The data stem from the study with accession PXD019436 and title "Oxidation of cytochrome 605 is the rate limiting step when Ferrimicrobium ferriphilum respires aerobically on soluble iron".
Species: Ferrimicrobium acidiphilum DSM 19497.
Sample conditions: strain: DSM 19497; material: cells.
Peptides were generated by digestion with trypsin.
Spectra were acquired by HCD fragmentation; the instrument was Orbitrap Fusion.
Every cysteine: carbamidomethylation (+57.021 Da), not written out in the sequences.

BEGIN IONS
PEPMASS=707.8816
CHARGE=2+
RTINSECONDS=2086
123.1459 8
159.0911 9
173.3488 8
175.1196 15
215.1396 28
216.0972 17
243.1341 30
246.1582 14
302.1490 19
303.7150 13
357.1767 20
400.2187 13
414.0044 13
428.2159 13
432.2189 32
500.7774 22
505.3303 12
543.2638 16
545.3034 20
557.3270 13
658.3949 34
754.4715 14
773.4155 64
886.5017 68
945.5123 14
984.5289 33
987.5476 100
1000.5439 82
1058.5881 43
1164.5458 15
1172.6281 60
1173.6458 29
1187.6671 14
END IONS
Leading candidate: LENATLDLLGEAR
ID confidence: secure, 99%
Competing matches: none close
Modifications: none | Calculated monoisotopic mass: 1413.7464 Da | Share of listed intensity explained: 61% | Cleavages seen: 10 of 12 | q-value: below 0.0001 | Protein's organism: Ferrimicrobium acidiphilum
Identified fragments: 987.55 y9; 886.50 y8; 773.42 y7; 1172.63 y11; 1058.59 y10; 658.39 y6; 432.22 y4; 243.13 b2; 215.14 a2; 545.30 y5; 357.18 b3; 175.12 y1; 246.16 y2; 428.22 b4; 400.22 a4